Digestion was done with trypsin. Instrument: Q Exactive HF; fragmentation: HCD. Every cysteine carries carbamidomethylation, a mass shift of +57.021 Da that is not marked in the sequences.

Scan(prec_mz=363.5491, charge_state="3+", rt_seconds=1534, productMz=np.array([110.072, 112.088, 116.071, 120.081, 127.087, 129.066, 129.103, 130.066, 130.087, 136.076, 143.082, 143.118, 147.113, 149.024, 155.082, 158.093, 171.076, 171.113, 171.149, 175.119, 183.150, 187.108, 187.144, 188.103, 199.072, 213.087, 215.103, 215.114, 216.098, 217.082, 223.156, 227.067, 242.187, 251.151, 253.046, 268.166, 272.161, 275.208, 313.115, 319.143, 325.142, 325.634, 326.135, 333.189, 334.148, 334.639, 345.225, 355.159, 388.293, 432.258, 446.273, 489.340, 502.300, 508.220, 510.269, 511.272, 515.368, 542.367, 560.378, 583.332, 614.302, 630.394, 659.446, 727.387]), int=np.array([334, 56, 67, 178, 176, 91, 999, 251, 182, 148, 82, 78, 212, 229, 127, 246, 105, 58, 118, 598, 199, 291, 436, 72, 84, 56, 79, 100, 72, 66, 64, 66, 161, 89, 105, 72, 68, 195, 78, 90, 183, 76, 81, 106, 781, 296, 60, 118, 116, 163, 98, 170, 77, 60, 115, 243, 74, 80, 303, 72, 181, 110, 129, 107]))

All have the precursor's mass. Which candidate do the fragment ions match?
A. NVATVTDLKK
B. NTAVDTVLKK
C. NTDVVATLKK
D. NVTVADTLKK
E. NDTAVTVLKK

C fits best.

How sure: 0.99
Peak labels: [(129.103, "y1-H2O"), (130.087, "y1-NH3"), (147.113, "y1"), (188.103, "a2"), (199.072, "b2-NH3"), (216.098, "b2"), (275.208, "y2"), (313.115, "b3-H2O"), (388.293, "y3"), (489.340, "y4"), (542.367, "y5-H2O"), (560.378, "y5"), (659.446, "y6")]